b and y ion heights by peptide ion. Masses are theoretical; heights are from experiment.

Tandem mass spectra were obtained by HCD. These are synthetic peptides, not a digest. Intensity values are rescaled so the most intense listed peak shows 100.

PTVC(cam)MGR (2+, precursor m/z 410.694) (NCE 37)
175.119 31 y1+
199.108 20 b2+
232.140 10 y2+
262.109 1 y4++
363.181 17 y3+
523.212 59 y4+
622.280 67 y5+
723.328 100 y6+

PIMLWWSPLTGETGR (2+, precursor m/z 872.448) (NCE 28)
175.119 19 y1+
211.144 42 b2+
342.185 55 b3+
455.269 64 b4+
641.348 33 b5+
827.427 21 b6+
830.437 70 y8+
917.469 86 y9+
1103.548 100 y10+
1289.627 63 y11+
1402.711 20 y12+

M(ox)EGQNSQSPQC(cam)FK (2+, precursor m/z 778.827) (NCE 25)
147.113 13 y1+
277.085 36 b2+
294.181 21 y2+
334.107 10 b3+
454.212 25 y3+
462.165 25 b4+
576.208 17 b5+
582.270 5 y4+
612.277 2 y10++
640.788 9 y11++
663.240 8 b6+
679.323 100 y5+
705.309 1 y12++
766.355 77 y6+
791.299 14 b7+
878.331 19 b8+
894.414 21 y7+
975.384 1 b9+
981.446 39 y8+
1095.489 42 y9+
1103.442 4 b10+
1223.547 8 y10+
1280.569 32 y11+
1409.611 3 y12+
1410.541 4 b12+

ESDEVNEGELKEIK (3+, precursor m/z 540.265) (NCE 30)
147.113 23 y1+
217.082 17 b2+
260.197 30 y2+
315.713 3 y5++
332.109 7 b3+
389.239 6 y3+
408.745 13 y7++
461.151 2 b4+
473.266 15 y8++
517.334 6 y4+
530.288 100 y9++
579.822 74 y10++
630.419 6 y5+
644.343 23 y11++
701.857 25 y12++
745.373 10 y13++
759.461 3 y6+
816.483 23 y7+
945.525 9 y8+
1059.568 8 y9+

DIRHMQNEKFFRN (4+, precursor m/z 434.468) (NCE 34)
133.061 9 y1+
193.113 1 b3++
218.619 2 y3++
229.118 3 b2+
261.643 25 b4++
289.162 27 y2+
292.153 15 y4++
299.145 1 b7+++
327.163 6 b5++
356.200 7 y5++
384.857 2 b9+++
385.219 33 b3+
391.192 44 b6++
405.198 4 y9+++
420.722 3 y6++
433.880 9 b10+++
436.230 100 y3+
448.214 55 b7++
450.884 3 y10+++
477.743 7 y7++
482.903 1 b11+++
502.918 13 y11+++
512.735 24 b8++
522.278 41 b4+
534.937 3 b12+++
540.612 2 y12+++
541.773 5 y8++
576.783 5 b9++
583.299 72 y4+
607.293 6 y9++
650.317 1 b10++
653.319 12 b5+
675.822 1 y10++
711.394 6 y5+
781.377 5 b6+
840.436 2 y6+
895.420 4 b7+
954.479 2 y7+
1024.463 3 b8+

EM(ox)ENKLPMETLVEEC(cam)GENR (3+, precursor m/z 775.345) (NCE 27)
175.119 17 y1+
277.085 10 b2+
289.162 10 y2+
475.226 17 y4+
610.270 27 b10++
635.257 34 y5+
761.350 21 b6+
764.299 47 y6+
893.342 100 y7+
992.410 80 y8+
1105.494 16 y9+

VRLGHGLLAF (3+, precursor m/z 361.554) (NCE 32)
166.086 48 y1+
237.123 3 y2+
256.177 1 b2+
282.174 41 b5++
310.685 100 b6++
367.227 26 b7++
423.769 2 b8++
426.282 5 b4+
563.341 6 b5+
620.363 46 b6+
733.447 17 b7+

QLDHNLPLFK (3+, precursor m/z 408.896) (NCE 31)
147.113 45 y1+
252.663 24 y4++
294.181 95 y2+
304.643 3 b5++
407.265 31 y3+
434.756 8 y7++
492.269 8 y8++
494.236 4 b4+
504.318 100 y4+
548.811 1 y9++
608.279 6 b5+
617.402 8 y5+
721.363 4 b6+
731.445 9 y6+